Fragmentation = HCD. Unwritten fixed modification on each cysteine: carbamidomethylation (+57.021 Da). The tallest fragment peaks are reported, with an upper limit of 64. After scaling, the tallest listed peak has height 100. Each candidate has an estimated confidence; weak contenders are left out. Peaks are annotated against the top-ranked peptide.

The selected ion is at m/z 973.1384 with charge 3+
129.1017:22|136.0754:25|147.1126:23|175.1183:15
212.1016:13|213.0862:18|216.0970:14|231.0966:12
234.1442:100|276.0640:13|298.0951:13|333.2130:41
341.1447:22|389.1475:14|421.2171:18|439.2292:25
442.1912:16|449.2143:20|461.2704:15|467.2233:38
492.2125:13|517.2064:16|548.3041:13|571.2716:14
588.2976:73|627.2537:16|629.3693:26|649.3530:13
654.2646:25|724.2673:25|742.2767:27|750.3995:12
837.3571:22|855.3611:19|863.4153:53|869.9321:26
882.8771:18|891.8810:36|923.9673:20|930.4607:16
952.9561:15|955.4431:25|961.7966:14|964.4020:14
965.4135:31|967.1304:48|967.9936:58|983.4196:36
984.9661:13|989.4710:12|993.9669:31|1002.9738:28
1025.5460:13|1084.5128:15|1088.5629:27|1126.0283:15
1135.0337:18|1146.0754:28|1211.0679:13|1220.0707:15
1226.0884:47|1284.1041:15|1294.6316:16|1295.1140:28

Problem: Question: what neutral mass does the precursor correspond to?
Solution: 2916.393 Da, i.e. (m/z − 1.00728) × 3.

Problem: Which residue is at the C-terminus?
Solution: It is lysine (K).

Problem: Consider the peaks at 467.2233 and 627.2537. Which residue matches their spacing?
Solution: Difference 160.0304, in line with cysteine (C) with carbamidomethylation (residue mass 160.0306).

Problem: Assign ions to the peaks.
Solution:
* 147.11 = y1 +K
* 234.14 = y2 +S
* 333.21 = y3 +V
* 461.27 = y4 +Q
* 548.30 = y5 +S
* 649.35 = y6 +T
* 750.40 = y7 +T
* 869.93 = y16++
* 967.99 = y18++ +PV
* 1088.56 = y20++ +LQ
* 1146.08 = y21++ +D
* 1226.09 = y22++ +C
* 1294.63 = y23++ +H
* 863.42 = y23+++
* 231.10 = b2 +ET
* 467.22 = b4 +VH
* 627.25 = b5 +C
* 742.28 = b6 +D
* 855.36 = b7 +L
* 983.42 = b8 +Q
* 492.21 = b8++
* 1002.97 = b18++
* 1084.51 = b19++ +Y
* 1135.03 = b20++ +T
* 129.10 = y1-H2O
* 213.09 = b2-H2O
* 449.21 = b4-H2O
* 724.27 = b6-H2O
* 837.36 = b7-H2O
* 965.41 = b8-H2O
* 993.97 = b18-H2O++
* 1126.03 = b20-H2O++
* 1220.07 = b22-H2O++
* 1284.10 = b23-H2O++
* 439.23 = a4
* 967.13 = precursor-H2O+++
* 216.10 = int. SQ
* 276.06 = int. CD
* 298.10 = int. HC
* 389.15 = int. CDL
* 517.21 = int. CDLQ
* 136.08 = Imm-Y

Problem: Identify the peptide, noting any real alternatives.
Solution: ETVHCDLQPVGPERGEVTYTTSQVSK 0.99